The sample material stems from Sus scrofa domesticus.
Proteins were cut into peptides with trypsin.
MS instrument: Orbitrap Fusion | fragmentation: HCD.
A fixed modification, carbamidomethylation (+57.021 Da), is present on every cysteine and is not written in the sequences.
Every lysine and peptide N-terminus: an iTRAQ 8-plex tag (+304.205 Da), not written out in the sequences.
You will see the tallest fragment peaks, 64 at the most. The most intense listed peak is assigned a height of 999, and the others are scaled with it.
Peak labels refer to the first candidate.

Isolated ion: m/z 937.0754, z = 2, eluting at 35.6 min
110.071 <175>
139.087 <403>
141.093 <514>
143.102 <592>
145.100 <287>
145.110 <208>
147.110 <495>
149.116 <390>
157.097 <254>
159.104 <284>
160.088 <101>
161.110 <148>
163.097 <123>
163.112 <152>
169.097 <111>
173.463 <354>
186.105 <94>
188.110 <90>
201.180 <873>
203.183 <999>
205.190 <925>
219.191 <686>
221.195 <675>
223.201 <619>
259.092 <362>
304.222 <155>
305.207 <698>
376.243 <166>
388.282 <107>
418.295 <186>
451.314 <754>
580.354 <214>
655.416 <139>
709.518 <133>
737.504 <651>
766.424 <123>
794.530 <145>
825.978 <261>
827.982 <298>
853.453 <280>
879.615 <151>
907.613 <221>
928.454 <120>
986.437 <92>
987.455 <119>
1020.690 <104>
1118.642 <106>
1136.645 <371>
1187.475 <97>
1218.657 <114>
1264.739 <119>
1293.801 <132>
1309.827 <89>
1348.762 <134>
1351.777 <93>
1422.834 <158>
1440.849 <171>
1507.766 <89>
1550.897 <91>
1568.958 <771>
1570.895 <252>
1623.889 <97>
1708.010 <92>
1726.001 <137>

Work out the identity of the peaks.
451.31 -> y1, 580.35 -> y2, 709.52 -> a1, 737.50 -> b1, 766.42 -> y4, 794.53 -> b2, 853.45 -> y5, 879.62 -> a3, 907.61 -> b3, 1020.69 -> b4, 1118.64 -> y8-H2O, 1136.65 -> y8, 1293.80 -> b7, 1422.83 -> b8

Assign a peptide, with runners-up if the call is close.
KGLLSGEEK (confidence 99%)

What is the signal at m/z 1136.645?
The peak at m/z 1136.645 comes from y8, that is, the last 8 residues (GLLSGEEK), charge 1+.

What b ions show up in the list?
b1, b2, b3, b4, b7 and b8.

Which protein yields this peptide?
Myomesin-1 (MYOM1, A0A480KXA1), residues 125 to 133 (shared; other genes: 2).

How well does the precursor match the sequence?
Expected m/z 937.0797; deviation -4.6 ppm.